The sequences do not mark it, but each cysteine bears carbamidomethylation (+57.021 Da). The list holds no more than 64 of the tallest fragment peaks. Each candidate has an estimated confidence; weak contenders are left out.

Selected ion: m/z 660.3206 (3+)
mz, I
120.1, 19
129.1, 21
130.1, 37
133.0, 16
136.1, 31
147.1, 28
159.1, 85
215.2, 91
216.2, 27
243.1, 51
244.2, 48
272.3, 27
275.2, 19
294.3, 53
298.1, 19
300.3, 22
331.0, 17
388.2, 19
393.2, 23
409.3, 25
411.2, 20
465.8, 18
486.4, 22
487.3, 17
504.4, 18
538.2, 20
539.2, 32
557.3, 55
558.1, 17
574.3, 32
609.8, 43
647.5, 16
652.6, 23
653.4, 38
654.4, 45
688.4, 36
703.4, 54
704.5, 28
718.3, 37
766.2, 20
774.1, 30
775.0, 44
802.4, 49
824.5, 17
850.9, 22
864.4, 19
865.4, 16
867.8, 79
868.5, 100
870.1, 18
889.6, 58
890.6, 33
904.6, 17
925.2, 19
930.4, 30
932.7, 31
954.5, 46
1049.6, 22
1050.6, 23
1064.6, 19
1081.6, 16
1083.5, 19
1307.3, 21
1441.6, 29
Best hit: SRLEAMNQCWESVLQK
Est. probability: 99%
Competing matches: n/a
Modifications: only the fixed ones
Calculated monoisotopic mass: 1977.9401 Da
Precursor mass error: -0.0 ppm
Intensity explained: 39%
Backbone bonds with an ion: 12 of 15
Protein's organism: Homo sapiens
Fragment matches:
mz,ion
129.1,y1-H2O
130.1,y1-NH3
147.1,y1
159.1,imm W
275.2,y2
388.2,y3
465.8,b8(2+)
486.4,b4
557.3,b5
558.1,b5 13C
574.3,y5
654.4,precursor-H2O(3+)
688.4,b6
703.4,y6
704.5,y6 13C
802.4,b7
868.5,y14(2+)
889.6,y7
890.6,y7 13C
930.4,b8
1049.6,y8

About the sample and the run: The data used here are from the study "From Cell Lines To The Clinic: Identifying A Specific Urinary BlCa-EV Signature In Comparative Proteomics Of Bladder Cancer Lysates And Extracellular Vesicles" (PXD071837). organism=Homo sapiens. Cleavage enzyme: trypsin. Fragment spectra were generated by HCD and measured on Orbitrap Eclipse. Fragments were measured at unit resolution, so match them within 0.5 m/z.